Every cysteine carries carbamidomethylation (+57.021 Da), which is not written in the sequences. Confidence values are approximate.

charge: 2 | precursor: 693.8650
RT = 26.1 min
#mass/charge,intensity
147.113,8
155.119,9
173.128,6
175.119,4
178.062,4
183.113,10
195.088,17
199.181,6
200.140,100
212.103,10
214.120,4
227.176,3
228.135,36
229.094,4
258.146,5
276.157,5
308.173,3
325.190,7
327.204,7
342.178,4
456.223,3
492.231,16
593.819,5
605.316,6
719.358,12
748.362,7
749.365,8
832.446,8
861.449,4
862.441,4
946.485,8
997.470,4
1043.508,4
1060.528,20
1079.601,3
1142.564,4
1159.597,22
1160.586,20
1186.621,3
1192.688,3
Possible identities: {"NIVNNLNISEEK": "firm"}
Modified residues: none | Chemical formula: C58H99N17O22 | Calculated mass: 1385.7151 Da | Precursor error: +0.3 ppm | Matched intensity: 66% | Bonds covered: 9 of 11 | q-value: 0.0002 | Precursor neutral mass: 1385.715 Da
Fragment assignments: 147.113 -> y1; 200.140 -> a2; 214.120 -> internal VN; 228.135 -> b2; 229.094 -> internal NN; 258.146 -> y2-H2O; 276.157 -> y2; 327.204 -> b3; 342.178 -> internal NNL; 456.223 -> internal NNLN; 492.231 -> y4; 605.316 -> y5; 719.358 -> y6; 832.446 -> y7; 946.485 -> y8; 1043.508 -> y9-NH3; 1060.528 -> y9; 1142.564 -> y10-NH3; 1159.597 -> y10

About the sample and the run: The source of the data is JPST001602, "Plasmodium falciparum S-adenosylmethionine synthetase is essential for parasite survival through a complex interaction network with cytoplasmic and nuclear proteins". Experimental condition: organism: Plasmodium falciparum; strain: NF54; extract: streptavidin pull-down of biotinylated proteins; method: nanoLC-MS/MS Orbitrap Exploris 480 DDA positive mode. Protein cleavage by trypsin. Fragmentation | HCD.